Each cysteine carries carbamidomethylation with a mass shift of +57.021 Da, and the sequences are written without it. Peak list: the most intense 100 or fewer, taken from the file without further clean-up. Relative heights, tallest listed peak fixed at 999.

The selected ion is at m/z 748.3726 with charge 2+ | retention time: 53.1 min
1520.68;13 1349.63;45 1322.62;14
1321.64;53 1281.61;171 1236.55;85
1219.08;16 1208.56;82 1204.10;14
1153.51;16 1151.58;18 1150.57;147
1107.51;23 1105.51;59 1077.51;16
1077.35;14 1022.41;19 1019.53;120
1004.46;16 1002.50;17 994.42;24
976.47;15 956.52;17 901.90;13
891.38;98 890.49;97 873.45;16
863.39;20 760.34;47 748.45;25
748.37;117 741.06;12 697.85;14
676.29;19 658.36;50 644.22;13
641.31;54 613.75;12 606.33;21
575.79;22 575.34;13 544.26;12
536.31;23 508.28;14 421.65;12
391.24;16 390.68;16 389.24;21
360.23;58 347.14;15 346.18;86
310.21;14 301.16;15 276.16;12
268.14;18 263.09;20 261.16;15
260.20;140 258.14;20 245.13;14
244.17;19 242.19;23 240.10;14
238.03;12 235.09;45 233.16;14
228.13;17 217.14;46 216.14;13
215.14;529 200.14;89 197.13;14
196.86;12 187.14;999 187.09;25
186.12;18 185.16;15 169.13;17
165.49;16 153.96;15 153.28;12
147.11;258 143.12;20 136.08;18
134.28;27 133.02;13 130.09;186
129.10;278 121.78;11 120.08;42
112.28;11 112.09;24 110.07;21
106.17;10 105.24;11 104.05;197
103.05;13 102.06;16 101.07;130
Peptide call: TLMMEQRSQMLK - 99%
Mods: none; Calculated mass: 1494.7357 Da; Cleavages seen: 9 of 11; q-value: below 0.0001; Protein: Solute carrier family 12 member 7 (Slc12a7, Q9WVL3); Order not shown by the fragments: Q6-R7, S8-Q9
Explained peaks:
187.14,a(2)
215.14,b(2)
129.10,y(1)-H2O
147.11,y(1)
104.05,imm(M)
130.09,y(1)-NH3
1281.61,y(10)
1150.57,y(9)
260.20,y(2)
101.07,imm(Q)
1019.53,y(8)
748.37,parent 2+
890.49,y(7)
346.18,b(3)
1236.55,b(10)
1208.56,a(10)
1105.51,b(9)
641.31,y(10) 2+
1321.64,a(11)
217.14,LM-CO internal
1349.63,b(11)
235.09,MM-CO internal
112.09,imm(R-NH3)
242.19,y(2)-H2O
575.79,y(9) 2+
606.33,y(5)
263.09,MM internal
1151.58,y(9) 13C
1002.50,y(8)-NH3
391.24,y(3)
102.06,imm(E)
347.14,SQM internal
697.85,y(11) 2+
197.13,b(2)-H2O
245.13,LM internal
216.14,b(2) 13C
544.26,b(9)-H2O 2+

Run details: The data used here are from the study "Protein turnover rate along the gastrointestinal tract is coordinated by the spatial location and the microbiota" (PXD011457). The sample under study is from Mus musculus. The sample: fraction: SAX fraction pH 11. The protease here was trypsin. Peptides were fragmented with HCD.